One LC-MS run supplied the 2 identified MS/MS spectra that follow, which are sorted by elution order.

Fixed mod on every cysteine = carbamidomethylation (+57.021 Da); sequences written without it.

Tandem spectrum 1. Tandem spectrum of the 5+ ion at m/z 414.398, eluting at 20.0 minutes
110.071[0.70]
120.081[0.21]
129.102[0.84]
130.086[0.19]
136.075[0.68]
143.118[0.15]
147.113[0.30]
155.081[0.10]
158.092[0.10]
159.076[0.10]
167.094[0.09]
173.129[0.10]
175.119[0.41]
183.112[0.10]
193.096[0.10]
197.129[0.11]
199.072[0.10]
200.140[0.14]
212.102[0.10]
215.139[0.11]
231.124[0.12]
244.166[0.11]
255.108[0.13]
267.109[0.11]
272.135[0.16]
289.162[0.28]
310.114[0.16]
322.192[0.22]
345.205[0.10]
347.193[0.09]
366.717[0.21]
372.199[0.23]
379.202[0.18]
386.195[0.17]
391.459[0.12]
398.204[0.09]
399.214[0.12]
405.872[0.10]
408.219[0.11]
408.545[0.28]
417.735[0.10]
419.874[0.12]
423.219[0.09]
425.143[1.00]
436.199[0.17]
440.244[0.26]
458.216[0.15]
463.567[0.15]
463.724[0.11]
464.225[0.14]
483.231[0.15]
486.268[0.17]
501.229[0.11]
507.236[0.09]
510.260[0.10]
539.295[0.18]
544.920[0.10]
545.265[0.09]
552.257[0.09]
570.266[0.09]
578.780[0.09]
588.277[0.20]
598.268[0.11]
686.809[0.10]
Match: HGDDLRNTKHEISEM(+15.99)NR
Conf.: 90%
Explained intensity: 31%
Cleavages seen: 5 of 16
Measured neutral mass: 2066.954 Da
Fragment assignments: 110.071 Imm-H | 158.092 y1-NH3 | 167.094 a2 | 175.119 y1 | 272.135 y2-NH3 | 289.162 y2 | 310.114 b3 | 372.199 y3-CH4SO | 425.143 b4 | 436.199 y3 | 510.260 b9-H2O²⁺ | 578.780 b10-H2O²⁺ | 588.277 y5-CH4SO

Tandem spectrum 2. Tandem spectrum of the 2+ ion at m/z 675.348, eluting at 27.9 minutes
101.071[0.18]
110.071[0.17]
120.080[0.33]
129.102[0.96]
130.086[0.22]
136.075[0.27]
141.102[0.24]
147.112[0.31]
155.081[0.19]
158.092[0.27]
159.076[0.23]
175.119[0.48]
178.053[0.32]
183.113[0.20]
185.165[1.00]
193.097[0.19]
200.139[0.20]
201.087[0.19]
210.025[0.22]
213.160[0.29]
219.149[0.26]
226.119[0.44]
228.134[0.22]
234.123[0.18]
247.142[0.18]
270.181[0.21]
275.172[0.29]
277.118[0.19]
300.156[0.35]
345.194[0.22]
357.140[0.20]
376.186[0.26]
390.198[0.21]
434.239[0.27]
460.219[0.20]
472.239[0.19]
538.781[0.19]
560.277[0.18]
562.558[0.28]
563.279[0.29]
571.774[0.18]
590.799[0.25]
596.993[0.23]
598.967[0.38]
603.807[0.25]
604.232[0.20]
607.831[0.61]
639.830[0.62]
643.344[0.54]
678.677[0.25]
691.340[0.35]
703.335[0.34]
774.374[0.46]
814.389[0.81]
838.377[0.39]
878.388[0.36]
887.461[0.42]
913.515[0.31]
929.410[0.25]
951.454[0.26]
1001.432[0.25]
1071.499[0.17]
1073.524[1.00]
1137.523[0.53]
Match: APGFAQM(+15.99)LKDGAK
Conf.: 90%
Explained intensity: 29%
Cleavages seen: 5 of 12
Measured neutral mass: 1348.681 Da
Fragment assignments: 101.071 Imm-Q | 120.080 Imm-F | 129.102 y1-H2O | 130.086 y1-NH3 | 141.102 a2 | 147.112 y1 | 200.139 y2-H2O | 226.119 b3 | 275.172 y3 | 390.198 y4 | 472.239 b9-NH3²⁺ | 607.831 y12-CH4SO²⁺ | 639.830 y12²⁺ | 814.389 b8-H2O | 913.515 y9-CH4SO

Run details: Sample source (organism): Mus musculus. Recorded for this sample: material: keratinocytes; genotype: Cre-inducible TurboID-MAP3K1 transgenic. Digestion was done with trypsin. MS instrument: Orbitrap Eclipse | fragmentation: HCD.